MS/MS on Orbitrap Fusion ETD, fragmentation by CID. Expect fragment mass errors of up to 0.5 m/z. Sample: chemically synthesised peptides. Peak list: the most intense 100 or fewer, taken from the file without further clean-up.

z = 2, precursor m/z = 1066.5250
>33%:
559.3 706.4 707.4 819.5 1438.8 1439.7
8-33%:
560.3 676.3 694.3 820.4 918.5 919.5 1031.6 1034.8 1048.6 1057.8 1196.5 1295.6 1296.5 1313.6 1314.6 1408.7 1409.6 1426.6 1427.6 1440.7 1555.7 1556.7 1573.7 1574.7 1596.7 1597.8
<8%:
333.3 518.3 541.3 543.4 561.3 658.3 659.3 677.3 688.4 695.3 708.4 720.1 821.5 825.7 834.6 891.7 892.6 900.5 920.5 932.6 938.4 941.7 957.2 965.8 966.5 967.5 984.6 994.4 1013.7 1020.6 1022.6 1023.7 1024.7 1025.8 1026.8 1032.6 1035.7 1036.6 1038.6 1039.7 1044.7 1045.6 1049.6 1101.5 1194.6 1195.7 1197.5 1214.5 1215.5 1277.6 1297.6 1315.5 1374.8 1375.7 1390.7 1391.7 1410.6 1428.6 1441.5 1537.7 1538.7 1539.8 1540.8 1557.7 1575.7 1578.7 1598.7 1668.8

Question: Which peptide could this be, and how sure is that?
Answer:
  SYVDAGTPM[Oxidation]YLVIFPEGTR, 0.99

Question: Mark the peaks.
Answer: [(333.3, "y3"), (559.3, "y5"), (706.4, "y6"), (819.5, "y7"), (918.5, "y8"), (1031.6, "y9"), (1194.6, "y10"), (1438.8, "y12"), (1539.8, "y13"), (1596.7, "y14"), (694.3, "b7"), (938.4, "b9"), (1101.5, "b10"), (1214.5, "b11"), (1313.6, "b12"), (1426.6, "b13"), (1573.7, "b14"), (541.3, "y5-H2O"), (688.4, "y6-H2O"), (900.5, "y8-H2O"), (1578.7, "y14-H2O"), (518.3, "b5-H2O"), (676.3, "b7-H2O"), (1196.5, "b11-H2O"), (1295.6, "b12-H2O"), (1408.7, "b13-H2O"), (1555.7, "b14-H2O"), (1057.8, "p-H2O++"), (560.3, "y5 isotope"), (695.3, "b7 isotope"), (707.4, "y6 isotope"), (820.4, "y7 isotope"), (919.5, "y8 isotope"), (1032.6, "y9 isotope"), (1197.5, "b11-H2O isotope"), (1215.5, "b11 isotope"), (1296.5, "b12-H2O isotope"), (1314.6, "b12 isotope"), (1409.6, "b13-H2O isotope"), (1427.6, "b13 isotope"), (1439.7, "y12 isotope"), (1540.8, "y13 isotope"), (1556.7, "b14-H2O isotope"), (1574.7, "b14 isotope"), (1597.8, "y14 isotope")]

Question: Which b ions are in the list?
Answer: b7, b9, b10, b11, b12, b13 and b14.

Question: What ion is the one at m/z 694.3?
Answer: Identity of m/z 694.3: b7 - the first 7 residues (SYVDAGT), charge 1+.

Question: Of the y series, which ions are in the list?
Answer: y3, y5, y6, y7, y8, y9, y10, y12, y13 and y14.